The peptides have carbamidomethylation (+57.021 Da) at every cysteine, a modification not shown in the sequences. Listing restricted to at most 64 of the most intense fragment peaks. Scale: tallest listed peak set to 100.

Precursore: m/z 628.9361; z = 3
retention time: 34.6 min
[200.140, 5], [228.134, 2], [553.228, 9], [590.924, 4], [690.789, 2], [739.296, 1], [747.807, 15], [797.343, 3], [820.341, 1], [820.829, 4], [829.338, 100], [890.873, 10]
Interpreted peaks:
- y11++, 690.789
- y12++ +N, 747.807
- y13++ +Y, 829.338
- y13+++, 553.228
- y14+++ +I, 590.924
- b2+ +NI, 228.134
- y12-NH3++, 739.296
- y13-CH4SO++, 797.343
- y13-H2O++, 820.341
- y13-NH3++, 820.829
- a2+, 200.140
ID: NIYNM[Oxidation]NNVHDTAYYH
P(correct): 60%
Close rivals: something else (40%)
Measured neutral mass: 1883.786 Da

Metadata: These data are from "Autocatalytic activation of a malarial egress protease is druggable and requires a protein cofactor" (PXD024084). Origin (species): Plasmodium falciparum 3D7. Schizont lysates were immunoprecipitated with anti-HA magnetic beads, separated by SDS-PAGE, and Coomassie bands were excised and digested in-gel with trypsin. Nano-LC on a C18 EasySpray column, DDA on an Orbitrap Fusion Lumos. Conditions of this sample: material: schizonts (in human erythrocytes); extract: anti-HA immunoprecipitate, SDS-PAGE gel band; fraction: gel band J. Protease: trypsin. Spectra were recorded on Orbitrap Fusion Lumos using CID fragmentation.